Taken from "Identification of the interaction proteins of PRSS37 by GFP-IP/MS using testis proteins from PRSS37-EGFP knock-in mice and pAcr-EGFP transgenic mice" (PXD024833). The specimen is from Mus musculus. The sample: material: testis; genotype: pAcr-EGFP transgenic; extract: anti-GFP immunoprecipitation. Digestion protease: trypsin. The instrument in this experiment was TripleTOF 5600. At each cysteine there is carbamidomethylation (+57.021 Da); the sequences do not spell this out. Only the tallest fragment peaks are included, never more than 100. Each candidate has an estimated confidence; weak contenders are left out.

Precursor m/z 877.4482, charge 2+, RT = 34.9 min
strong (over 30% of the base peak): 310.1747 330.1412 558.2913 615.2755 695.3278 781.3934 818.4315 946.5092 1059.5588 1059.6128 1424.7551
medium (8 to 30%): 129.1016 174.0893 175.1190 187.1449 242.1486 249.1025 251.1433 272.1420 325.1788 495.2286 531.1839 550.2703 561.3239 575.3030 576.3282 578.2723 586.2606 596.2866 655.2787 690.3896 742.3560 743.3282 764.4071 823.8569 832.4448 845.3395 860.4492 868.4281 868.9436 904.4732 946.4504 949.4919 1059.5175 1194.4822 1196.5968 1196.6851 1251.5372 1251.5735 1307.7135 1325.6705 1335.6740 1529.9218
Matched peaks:
m/z 175.1190: y1 +R
m/z 690.3896: y6
m/z 818.4315: y7 +Q
m/z 946.5092: y8 +Q
m/z 1059.5588: y9 +L
m/z 1325.6705: y11 +EH
m/z 1424.7551: y12 +V
m/z 330.1412: b3 +SNQ
m/z 781.3934: b14-H2O++
m/z 174.0893: a2
m/z 868.4281: prec-H2O++
m/z 868.9436: prec-NH3++
Potential peptides:
* SNQVEHLQQETATLR	confident, 99%
Formula: C72H120N24O27 | Error: +3.6 ppm | Matched intensity: 36% | Bond coverage: 7 of 14 | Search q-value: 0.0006 | Protein's organism: Mus musculus | Neutral mass: 1752.882 Da | Stretches of unproven order: S1-Q3, E5-H6, E10-L14